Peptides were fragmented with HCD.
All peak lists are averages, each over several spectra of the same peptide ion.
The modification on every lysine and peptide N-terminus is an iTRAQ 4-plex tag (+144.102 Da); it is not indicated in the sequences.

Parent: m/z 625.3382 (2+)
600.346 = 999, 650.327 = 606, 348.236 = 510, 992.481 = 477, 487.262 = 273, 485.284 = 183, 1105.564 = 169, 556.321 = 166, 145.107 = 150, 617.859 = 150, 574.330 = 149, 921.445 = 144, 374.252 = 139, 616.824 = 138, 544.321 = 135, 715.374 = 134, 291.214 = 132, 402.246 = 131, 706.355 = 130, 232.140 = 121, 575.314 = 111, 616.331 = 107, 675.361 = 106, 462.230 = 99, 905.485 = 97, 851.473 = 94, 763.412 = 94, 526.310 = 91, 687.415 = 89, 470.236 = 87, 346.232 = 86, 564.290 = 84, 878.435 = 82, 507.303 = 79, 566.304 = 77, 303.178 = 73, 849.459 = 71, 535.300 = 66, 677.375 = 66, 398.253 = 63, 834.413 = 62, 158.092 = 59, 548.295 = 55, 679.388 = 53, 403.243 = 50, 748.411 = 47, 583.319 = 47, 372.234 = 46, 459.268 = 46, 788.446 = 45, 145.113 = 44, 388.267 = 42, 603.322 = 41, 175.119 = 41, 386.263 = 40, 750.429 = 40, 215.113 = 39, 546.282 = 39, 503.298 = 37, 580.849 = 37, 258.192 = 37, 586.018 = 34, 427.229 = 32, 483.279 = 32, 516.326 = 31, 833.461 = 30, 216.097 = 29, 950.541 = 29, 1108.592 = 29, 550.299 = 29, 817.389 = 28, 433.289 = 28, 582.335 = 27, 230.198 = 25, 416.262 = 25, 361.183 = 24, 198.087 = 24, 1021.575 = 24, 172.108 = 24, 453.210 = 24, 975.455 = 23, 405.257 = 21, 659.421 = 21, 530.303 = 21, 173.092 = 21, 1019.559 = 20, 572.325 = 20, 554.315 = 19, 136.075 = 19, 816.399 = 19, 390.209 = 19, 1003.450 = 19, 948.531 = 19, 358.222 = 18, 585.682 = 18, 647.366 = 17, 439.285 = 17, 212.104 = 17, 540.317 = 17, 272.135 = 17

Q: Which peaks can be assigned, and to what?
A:
ion	m/z
cleaved tag	145.11
y1-17	158.09
y1	175.12
y2-17	215.11
a1	230.20
y2	232.14
b1	258.19
y3	361.18
a3	388.27
b3-18	398.25
b3	416.26
y4	462.23
a4	516.33
b4-18	526.31
b4	544.32
y5	575.31
parent-18(2+)	616.33
parent-17(2+)	616.82
a5	647.37
b5	675.36
y6	706.36
b6	788.45
y7-18	816.40
y7-17	817.39
y7	834.41
y8	921.45
y9-17	975.46
y9	992.48

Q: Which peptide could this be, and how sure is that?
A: {"IASQMITEGR": "99%"}

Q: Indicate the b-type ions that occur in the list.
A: b1, b3, b4, b5 and b6.

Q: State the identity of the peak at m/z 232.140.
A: m/z 232.140 corresponds to y2, i.e. the last 2 residues (GR), charge 1+.

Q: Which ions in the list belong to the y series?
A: y1, y2, y3, y4, y5, y6, y7, y8 and y9.